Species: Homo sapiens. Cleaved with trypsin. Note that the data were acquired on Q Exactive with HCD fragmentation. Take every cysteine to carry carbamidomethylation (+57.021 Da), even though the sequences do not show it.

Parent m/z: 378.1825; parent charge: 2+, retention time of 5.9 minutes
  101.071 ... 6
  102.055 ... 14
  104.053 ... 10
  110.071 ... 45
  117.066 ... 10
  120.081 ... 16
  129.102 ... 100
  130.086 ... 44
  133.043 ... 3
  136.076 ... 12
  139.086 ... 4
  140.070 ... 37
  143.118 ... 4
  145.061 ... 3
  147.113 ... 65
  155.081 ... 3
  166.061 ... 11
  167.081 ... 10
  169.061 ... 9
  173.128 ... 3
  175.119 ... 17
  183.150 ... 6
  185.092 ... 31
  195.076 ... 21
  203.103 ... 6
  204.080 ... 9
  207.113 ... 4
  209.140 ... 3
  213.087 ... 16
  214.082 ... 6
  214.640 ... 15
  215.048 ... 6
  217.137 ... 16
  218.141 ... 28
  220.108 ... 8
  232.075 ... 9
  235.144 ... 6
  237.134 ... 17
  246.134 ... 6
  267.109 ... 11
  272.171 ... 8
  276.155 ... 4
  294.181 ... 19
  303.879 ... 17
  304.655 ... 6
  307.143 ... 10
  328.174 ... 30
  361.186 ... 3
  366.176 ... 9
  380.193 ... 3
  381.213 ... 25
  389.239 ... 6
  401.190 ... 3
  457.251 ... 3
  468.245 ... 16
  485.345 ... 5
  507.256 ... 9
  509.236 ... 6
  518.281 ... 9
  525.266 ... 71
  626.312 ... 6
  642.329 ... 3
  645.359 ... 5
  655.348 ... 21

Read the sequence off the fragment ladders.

The neutral mass is 754.350 Da for the 2+ precursor at m/z 378.1825.

y-ion series, C-terminus onward, starting at 19.018 (water plus a proton):
y1 147.113: +128.095 = K
y2 294.181: +147.068 = F
y3 381.213: +87.032 = S
y4 468.245: +87.032 = S
y5 525.266: +57.021 = G
y6 626.312: +101.046 = T
From the final y ion to the whole peptide (MH+): 129.05 = E

We match the spectrum to ETGSSFK, calculated mass 754.350 Da.

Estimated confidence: 0.99
Identified fragments: y1-H2O at 129.102, y5 at 525.266, y1 at 147.113, y1-NH3 at 130.086, y3 at 381.213, y2 at 294.181, b2-H2O at 213.087, y4 at 468.245, immonium F at 120.081, a1 at 102.055, y5-H2O at 507.256, y6 at 626.312, a2 at 203.103, y6-H2O++ at 304.655